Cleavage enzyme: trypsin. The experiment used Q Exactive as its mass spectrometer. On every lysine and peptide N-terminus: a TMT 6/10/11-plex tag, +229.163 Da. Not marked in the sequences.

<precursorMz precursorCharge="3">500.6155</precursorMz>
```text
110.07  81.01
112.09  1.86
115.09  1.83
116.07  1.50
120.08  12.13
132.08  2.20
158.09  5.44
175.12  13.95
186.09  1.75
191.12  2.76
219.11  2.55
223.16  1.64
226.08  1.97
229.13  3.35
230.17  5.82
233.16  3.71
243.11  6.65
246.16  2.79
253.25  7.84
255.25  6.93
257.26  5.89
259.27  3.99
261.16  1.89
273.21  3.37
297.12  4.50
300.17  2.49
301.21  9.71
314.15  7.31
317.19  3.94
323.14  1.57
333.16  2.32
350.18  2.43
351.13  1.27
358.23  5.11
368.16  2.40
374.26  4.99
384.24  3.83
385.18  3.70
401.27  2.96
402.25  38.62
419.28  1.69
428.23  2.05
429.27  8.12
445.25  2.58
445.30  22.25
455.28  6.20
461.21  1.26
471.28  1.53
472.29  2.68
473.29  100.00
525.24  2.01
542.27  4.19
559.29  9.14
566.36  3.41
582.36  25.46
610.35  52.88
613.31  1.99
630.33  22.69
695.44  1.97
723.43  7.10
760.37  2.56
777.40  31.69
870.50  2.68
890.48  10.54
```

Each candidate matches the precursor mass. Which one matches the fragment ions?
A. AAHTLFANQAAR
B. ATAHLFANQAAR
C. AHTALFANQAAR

(B)

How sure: confident, 99%
Fragment assignments: immonium H 110.07; immonium R-NH3 112.09; immonium F 120.08; y1-NH3 158.09; y1 175.12; int AN 186.09; int FA-CO 191.12; int FA 219.11; y2-NH3 229.13; intact tag 230.17; int LF-CO 233.16; int NQ 243.11; y2 246.16; int LF 261.16; a1 273.21; y3-NH3 300.17; b1 301.21; int ANQ 314.15; y3 317.19; int FAN 333.16; a2 374.26; b2-H2O 384.24; int ANQA 385.18; b2 402.25; y4-NH3 428.23; y4 445.25; a3 445.30; b3-H2O 455.28; int FANQ 461.21; b7++ 471.28; b3 473.29; y5-NH3 542.27; y5 559.29; a4 582.36; b4 610.35; y6-NH3 613.31; y6 630.33; a5 695.44; b5 723.43; y7-NH3 760.37; y7 777.40; b6 870.50; y8 890.48